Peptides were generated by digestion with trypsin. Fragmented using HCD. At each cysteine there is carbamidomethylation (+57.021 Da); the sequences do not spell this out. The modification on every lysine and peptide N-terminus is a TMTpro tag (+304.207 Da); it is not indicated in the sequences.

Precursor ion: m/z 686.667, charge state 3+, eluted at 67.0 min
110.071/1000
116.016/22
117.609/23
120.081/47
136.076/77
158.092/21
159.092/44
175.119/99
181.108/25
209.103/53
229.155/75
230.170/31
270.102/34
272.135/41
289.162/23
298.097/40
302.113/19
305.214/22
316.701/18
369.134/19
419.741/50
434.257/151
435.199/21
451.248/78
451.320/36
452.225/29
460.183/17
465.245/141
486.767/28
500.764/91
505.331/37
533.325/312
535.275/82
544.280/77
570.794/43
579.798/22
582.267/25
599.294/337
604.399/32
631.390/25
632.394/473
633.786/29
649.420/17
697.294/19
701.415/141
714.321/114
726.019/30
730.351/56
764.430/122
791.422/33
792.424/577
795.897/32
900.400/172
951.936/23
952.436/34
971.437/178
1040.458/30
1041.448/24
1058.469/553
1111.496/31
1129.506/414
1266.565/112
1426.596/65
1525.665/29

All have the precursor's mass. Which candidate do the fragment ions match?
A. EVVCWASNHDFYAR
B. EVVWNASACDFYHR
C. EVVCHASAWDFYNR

Result: C, EVVCHASAWDFYNR.

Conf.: almost certain
Ion assignments: imm. H (110.071) | b4 (792.424) | y8 (1058.469) | b3 (632.394) | y9 (1129.506) | y4 (599.294) | b2 (533.325) | y7 (971.437) | y6 (900.400) | b1 (434.257) | b5 2+ (465.245) | a4 (764.430) | y5 (714.321) | y10 (1266.565) | y1 (175.119) | b6 2+ (500.764) | b7-H2O 2+ (535.275) | imm. Y (136.076) | b7 2+ (544.280) | y11 (1426.596) | b10 2+ (730.351) | int(HA) (209.103) | imm. F (120.081) | imm. W (159.092) | b8-H2O 2+ (570.794) | y2-NH3 (272.135) | int(CH) (298.097) | a2 (505.331) | int(CH-CO) (270.102) | a3 (604.399) | y9-H2O (1111.496) | y8-H2O (1040.458) | y12 (1525.665) | y3 (452.225) | y10 2+ (633.786) | y4-NH3 (582.267) | int(HA-CO) (181.108) | y8-NH3 (1041.448) | y2 (289.162) | b8 2+ (579.798) | intact tag (305.214) | y1-NH3 (158.092) | y3-NH3 (435.199) | y5-NH3 (697.294) | int(WD) (302.113) | int(CHA) (369.134) | int(SAWD) (460.183)